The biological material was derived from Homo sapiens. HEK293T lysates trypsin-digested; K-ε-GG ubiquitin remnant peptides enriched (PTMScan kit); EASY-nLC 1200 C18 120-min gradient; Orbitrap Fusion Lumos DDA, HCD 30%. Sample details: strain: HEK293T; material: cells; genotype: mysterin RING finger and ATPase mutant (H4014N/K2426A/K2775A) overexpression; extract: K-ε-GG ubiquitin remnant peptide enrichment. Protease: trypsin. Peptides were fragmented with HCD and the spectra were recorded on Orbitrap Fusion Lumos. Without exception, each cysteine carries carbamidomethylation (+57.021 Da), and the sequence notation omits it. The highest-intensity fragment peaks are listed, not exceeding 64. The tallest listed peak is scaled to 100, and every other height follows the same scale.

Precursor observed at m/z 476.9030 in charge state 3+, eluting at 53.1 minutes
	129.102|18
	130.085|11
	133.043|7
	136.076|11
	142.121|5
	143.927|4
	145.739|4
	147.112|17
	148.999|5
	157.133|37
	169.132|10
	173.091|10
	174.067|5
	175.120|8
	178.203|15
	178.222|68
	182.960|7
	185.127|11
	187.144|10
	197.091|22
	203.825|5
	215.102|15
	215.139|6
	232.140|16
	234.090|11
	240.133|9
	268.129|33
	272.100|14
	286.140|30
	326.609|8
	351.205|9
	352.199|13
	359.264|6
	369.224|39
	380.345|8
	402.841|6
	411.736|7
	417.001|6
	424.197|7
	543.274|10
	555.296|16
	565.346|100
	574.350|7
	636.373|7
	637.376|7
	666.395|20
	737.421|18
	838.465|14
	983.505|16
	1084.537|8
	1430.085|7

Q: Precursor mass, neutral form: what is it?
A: With 1.00728 as the proton mass, (m/z − 1.00728) × 3 = 1427.687 Da.

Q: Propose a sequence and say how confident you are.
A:
- ALCTGEK(+114.04)GFGFK (99%)

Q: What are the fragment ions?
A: 147.112: y1; 351.205: y3; 555.296: y5; 983.505: y8; 1084.537: y9; 185.127: b2; 129.102: y1-H2O; 130.085: y1-NH3; 157.133: a2; 133.043: imm C(cam)

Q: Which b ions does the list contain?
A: b2.

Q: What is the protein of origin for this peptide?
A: E3 SUMO-protein ligase RanBP2 (RANBP2, P49792), residues 3098 to 3109.

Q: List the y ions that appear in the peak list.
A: y1, y3, y5, y8 and y9.